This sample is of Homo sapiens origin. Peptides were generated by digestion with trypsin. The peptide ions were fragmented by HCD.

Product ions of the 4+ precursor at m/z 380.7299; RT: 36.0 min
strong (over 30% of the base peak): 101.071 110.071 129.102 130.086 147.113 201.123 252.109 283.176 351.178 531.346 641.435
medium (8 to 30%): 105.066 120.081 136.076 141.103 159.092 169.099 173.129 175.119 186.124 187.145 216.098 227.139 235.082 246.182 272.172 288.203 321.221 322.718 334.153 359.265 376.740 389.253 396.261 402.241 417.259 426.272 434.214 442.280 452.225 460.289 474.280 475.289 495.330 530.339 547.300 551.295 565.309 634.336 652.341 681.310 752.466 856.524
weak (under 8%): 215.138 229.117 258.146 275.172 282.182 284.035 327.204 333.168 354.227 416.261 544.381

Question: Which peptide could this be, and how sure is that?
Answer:
  VNHVTLSQPK[Carbamidomethyl]IVK | 90%

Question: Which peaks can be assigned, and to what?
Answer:
ion	m/z
y(1)	147.113
y(2)	246.182
y(3)	359.265
y(4)	544.381
y(5)	641.435
y(5)²⁺	321.221
y(7)	856.524
y(12)³⁺	474.280
b(3)	351.178
b(5)	551.295
y(1)-H2O	129.102
y(1)-NH3	130.086
y(6)-NH3	752.466
y(6)-NH3²⁺	376.740
b(3)-H2O	333.168
b(3)-NH3	334.153
a(2)	186.124
internal PK[Carbamidomethyl]I	396.261
internal NHVT	452.225
internal PK[Carbamidomethyl]IV	495.330
imm. Q	101.071
imm. H	110.071